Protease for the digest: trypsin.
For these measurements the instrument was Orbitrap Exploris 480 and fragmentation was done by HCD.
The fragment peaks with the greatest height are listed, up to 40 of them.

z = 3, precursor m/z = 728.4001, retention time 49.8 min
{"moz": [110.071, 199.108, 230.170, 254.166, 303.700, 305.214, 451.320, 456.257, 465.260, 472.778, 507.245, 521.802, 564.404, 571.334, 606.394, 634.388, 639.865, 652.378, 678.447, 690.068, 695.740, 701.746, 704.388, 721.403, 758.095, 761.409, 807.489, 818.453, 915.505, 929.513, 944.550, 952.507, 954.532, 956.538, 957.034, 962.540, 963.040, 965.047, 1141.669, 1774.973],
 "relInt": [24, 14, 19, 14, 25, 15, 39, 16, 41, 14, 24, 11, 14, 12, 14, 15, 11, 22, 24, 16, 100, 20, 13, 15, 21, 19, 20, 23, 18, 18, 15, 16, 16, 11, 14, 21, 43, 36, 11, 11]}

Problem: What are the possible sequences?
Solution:
1. [+304.2071]-NGS[+79.9663]RLDIVHENLK[+304.2071] (0.99)

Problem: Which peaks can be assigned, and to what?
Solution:
110.07,Imm-H
305.21,whole tag
451.32,y1
465.26,b6-H3PO4^2+
472.78,y5^2+
521.80,b7-H3PO4^2+
564.40,y2
571.33,b8-H3PO4^2+
639.87,b9-H3PO4^2+
678.45,y3
695.74,p-H3PO4^3+
704.39,b10-H3PO4^2+
761.41,b11-H3PO4^2+
807.49,y4
929.51,b6-H3PO4
944.55,y5
1141.67,b8-H3PO4

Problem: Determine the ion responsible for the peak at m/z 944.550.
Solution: You are looking at y5 at m/z 944.550, which corresponds to the last 5 residues (HENLK), charge 1+.

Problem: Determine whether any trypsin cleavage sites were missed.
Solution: Yes; the enzyme missed 1, after R4.

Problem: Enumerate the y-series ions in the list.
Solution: y1, y2, y3, y4 and y5.

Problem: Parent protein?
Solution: Cyclin-dependent kinase 17 (CDK17, Q00537), residues 90 to 102.